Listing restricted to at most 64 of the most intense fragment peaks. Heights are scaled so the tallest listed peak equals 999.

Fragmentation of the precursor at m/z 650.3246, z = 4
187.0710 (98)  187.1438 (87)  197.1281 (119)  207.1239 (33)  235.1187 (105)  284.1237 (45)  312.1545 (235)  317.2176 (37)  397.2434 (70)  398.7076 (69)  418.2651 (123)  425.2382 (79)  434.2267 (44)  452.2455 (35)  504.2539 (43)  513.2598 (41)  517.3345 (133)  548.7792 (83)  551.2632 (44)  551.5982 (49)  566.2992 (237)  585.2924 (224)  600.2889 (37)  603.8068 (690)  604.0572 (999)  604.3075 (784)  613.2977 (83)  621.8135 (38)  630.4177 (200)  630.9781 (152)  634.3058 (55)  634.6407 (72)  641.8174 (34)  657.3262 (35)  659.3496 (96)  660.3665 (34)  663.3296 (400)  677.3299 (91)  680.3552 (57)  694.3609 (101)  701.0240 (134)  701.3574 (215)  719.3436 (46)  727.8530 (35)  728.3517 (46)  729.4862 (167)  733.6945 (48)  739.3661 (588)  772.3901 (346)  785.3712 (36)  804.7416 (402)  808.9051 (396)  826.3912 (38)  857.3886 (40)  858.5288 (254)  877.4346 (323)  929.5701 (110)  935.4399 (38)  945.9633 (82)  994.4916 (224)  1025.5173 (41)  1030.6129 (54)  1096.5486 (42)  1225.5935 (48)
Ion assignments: y8++ 452.2455; y10++ +VE 566.2992; y12++ +LD 680.3552; y15++ +AGE 808.9051; y16++ +H 877.4346; y16+++ 585.2924; y17++ +H 945.9633; y17+++ 630.9781; y18++ +P 994.4916; y18+++ 663.3296; y19+++ +L 701.0240; y20+++ +D 739.3661; y21+++ +V 772.3901; y22+++ +P 804.7416; y22++++ 603.8068; b2+ +DA 187.0710; b3+ +P 284.1237; internal PVD 312.1545; internal PVDL 425.2382; internal PVDLPH 659.3496; y22++++ M+1 604.0572; y22++++ M+2 604.3075; y19+++ M+1 701.3574
Possible sequences:
  DAPVDLPHHAGELDVEREMAGLAR: 0.99
Theoretical neutral mass: 2597.2656 Da | Precursor mass error: +1.4 ppm | Share of listed intensity explained: 70% | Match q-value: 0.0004 | Source protein: Probable glycine dehydrogenase (decarboxylating) subunit 1 (gcvPA, B8H4V4) | Position in protein: 37-60 | Protein's organism: Caulobacter vibrioides | Order taken from the database: D1-A2, A10-E12, L13-D14, V15-E16, R17-R24

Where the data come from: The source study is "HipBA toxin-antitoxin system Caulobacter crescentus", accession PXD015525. Taxon: Caulobacter vibrioides NA1000. The enzyme used for digestion was trypsin. The instrument in this experiment was Q Exactive; ions were fragmented by HCD.